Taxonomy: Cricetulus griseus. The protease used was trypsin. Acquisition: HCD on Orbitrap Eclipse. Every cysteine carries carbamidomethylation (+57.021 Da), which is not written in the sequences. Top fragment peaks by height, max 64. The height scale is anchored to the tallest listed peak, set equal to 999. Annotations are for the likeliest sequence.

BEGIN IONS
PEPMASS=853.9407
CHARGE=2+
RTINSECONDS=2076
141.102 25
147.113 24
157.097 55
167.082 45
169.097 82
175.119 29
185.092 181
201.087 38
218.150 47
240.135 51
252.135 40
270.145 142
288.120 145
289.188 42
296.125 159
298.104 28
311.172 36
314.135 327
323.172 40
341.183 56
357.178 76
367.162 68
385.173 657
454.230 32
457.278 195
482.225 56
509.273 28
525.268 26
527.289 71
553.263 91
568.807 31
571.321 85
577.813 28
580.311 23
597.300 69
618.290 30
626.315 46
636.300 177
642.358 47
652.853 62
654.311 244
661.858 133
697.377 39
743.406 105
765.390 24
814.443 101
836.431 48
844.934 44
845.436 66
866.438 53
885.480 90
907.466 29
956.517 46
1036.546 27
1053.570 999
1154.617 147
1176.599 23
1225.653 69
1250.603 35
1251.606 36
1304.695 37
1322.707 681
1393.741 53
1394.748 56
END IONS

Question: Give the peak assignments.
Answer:
y1	147.11
y2	218.15
y3	289.19
y5	457.28
y6	571.32
y7	642.36
y8	743.41
y9	814.44
y10	885.48
y11	956.52
y12	1053.57
y12(2+)	527.29
y13	1154.62
y13(2+)	577.81
y14	1225.65
y15	1322.71
y15(2+)	661.86
y16	1393.74
y16(2+)	697.38
b2	185.09
b3	314.14
b4	385.17
b5	482.23
b6	553.26
b7	654.31
b14	1250.60
y12-NH3	1036.55
y13-H2O(2+)	568.81
y15-H2O	1304.70
y15-H2O(2+)	652.85
b2-H2O	167.08
b3-H2O	296.13
b4-H2O	367.16
b7-H2O	636.30
a2	157.10
a4	357.18
a5	454.23
a6	525.27
a7	626.32
p-H2O(2+)	844.93
int. AP-CO	141.10
int. AP	169.10
int. EA	201.09
int. APA	240.14
int. PAT-H2O	252.14
int. PAT	270.15
int. SEA	288.12
int. PAAA	311.17
int. APAT	341.18
int. PATPAA	509.27
p-H2O(2+) isotope	845.44
b14 isotope	1251.61
y16 isotope	1394.75

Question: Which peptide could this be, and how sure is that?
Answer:
#1 PSEAPATPAAATANPAAAK - near certain, 99%